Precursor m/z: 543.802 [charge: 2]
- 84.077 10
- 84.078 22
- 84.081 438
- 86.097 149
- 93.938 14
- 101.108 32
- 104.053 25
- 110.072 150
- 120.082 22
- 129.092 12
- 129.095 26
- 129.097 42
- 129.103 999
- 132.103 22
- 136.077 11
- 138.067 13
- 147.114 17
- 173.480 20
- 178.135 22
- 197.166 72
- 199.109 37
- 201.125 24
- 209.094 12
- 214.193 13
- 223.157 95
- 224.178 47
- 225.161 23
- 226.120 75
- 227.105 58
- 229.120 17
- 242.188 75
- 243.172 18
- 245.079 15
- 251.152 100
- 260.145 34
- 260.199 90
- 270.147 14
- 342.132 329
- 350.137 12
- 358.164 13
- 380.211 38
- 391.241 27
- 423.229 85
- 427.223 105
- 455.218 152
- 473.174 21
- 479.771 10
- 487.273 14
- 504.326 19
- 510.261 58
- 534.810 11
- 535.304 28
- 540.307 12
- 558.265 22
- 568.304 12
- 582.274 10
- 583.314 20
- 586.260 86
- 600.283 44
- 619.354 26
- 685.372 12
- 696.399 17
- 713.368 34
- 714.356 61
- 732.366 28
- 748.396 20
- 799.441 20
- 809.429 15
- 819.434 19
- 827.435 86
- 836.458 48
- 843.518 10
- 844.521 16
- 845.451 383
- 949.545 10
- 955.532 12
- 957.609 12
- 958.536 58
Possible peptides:
1. HLFSDLNKL | secure
Intensity explained: 27% | Cleavages seen: 6 of 8 | Measured neutral mass: 1085.589 Da | Order not fixed by the main ion series: F3-D5
What each peak is: K-17 immonium at 84.081, H immonium at 110.072, L/I immonium at 86.097, b2 at 251.152, a2 at 223.157, y2 at 260.199, y7 at 836.458, b5 at 600.283, b3-18 at 380.211, b6 at 713.368, K immonium at 101.108, y1 at 132.103, F immonium at 120.082, y7-17 at 819.434, y2-17 at 243.172, a6 at 685.372, y8 at 949.545, b5-18 at 582.274
Likely also present: KLPEDIMKL (2+, m/z 543.82): b2 at 242.188, y3 at 391.241, y4 at 504.326, b5 at 583.314, y5 at 619.354, b6 at 696.399, y6 at 748.396, b7 at 827.435, y7 at 845.451, b8 at 955.532, y8 at 958.536

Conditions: Origin (species): Homo sapiens. Sample conditions: run type: fraction series; strain: SK-N-MC expressing HLA-A*02:01; material: cells; health: Ewing sarcoma; treatment: interferon gamma; dose: 100 IU/mL; time: 24 h; extract: HLA class I peptides (bb7.2 immunoprecipitation); fraction: 4. The spectra come from peptides that were not subjected to protease digestion. Mass spectrometer: Orbitrap Fusion. Fragmentation method: HCD.